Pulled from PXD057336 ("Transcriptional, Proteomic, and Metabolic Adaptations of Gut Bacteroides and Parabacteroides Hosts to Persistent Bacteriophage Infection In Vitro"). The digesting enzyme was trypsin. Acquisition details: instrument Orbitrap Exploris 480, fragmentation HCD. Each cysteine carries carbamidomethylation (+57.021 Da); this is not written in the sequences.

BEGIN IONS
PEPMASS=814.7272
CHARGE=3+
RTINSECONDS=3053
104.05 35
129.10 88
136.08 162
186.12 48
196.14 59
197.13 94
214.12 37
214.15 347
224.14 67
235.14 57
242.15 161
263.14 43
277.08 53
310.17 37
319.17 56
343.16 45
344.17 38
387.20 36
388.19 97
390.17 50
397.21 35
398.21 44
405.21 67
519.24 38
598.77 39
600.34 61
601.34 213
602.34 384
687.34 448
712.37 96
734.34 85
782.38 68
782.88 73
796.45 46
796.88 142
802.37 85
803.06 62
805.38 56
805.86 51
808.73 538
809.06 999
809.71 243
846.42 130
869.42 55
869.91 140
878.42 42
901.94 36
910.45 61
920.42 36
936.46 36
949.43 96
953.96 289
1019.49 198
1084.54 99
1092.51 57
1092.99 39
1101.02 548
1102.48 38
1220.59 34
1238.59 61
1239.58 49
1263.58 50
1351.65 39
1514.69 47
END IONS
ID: QIYMSQVSNKGEKFDPAAESGR - almost certain, 99%
Formula: C104H164N30O36S
Bond coverage: 11 of 21
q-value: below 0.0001
Measured neutral mass: 2441.160 Da
Matched peaks:
  809.06 precursor-NH3^3
  1101.02 y(20)^2
  808.73 precursor-H2O^3
  687.34 y(7)
  214.15 a(2)
  953.96 y(18)^2
  1019.49 y(19)^2
  136.08 Imm-Y
  242.15 b(2)
  796.88 y(15)^2
  869.91 b(15)-NH3^2
  846.42 y(16)^2
  388.19 b(3)-NH3
  949.43 y(9)
  802.37 y(8)
  734.34 y(20)^3
  224.14 b(2)-H2O
  405.21 b(3)
  910.45 y(17)^2
  1092.51 y(20)-NH3^2
  319.17 y(3)
  869.42 b(15)-H2O^2
  1263.58 y(12)
  186.12 int KG
  878.42 b(15)^2
  344.17 y(7)^2
  387.20 b(3)-H2O
  920.42 b(8)-NH3
  901.94 y(17)-NH3^2
  104.05 Imm-M